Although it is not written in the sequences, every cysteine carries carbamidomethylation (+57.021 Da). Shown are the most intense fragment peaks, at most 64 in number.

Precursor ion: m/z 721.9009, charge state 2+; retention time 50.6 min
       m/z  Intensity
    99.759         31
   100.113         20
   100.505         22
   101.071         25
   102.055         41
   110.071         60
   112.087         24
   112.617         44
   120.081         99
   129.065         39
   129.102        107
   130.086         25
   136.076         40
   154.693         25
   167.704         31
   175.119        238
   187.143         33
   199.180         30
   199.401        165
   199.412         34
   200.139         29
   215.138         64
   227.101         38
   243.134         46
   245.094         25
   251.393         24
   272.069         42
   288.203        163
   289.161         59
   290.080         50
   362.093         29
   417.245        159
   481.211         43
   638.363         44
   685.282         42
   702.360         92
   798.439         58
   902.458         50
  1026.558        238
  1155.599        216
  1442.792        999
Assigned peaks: y1+ = 175.119, y2+ = 288.203, y3+ = 417.245, y8+ = 902.458, b8+ = 798.439, b10+ = 1026.558, b11+ = 1155.599, parent+ = 1442.792, immonium E = 102.055, immonium R-NH3 = 112.087
First choice: RATVLAGELDELR - 0.90
Molecular formula: C61H107N19O21; Monoisotopic mass: 1441.7889 Da; Precursor mass error: -1.1 ppm; Observed mass: 1441.787 Da

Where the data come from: In terms of species, the sample is from Schistosoma mansoni. Sample details: material: esophageal fragment of adult worm; time: adult, 45 days after mouse infection. Peptides were produced with trypsin as the protease. The spectra were recorded on Q Exactive HF.